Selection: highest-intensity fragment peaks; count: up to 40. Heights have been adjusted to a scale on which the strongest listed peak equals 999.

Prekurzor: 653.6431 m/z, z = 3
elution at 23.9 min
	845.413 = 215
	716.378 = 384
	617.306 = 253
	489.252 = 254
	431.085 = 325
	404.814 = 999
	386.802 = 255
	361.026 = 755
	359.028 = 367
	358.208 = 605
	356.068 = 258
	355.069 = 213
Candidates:
- QKEVQDEQEEVQMPNK, 90%
Modified residues: none; Calculated monoisotopic mass: 1957.9051 Da; Error: +1.2 ppm; Matched intensity: 35%; Backbone bonds with an ion: 5 of 15; Observed mass: 1957.907 Da; Order not fixed by the main ion series: Q1-E9, P14-K16
Annotation:
358.208 y3
489.252 y4
617.306 y5
716.378 y6
845.413 y7

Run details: This sample is of Saccharomyces cerevisiae origin. Sample details: strain: BY4741; material: cells; genotype: NAT3-protein A tagged; treatment: bait Nat3p (NatB); extract: IgG affinity purification of translating ribosomes (sel-TRAP). Digested with trypsin. Setup: Q Exactive, HCD.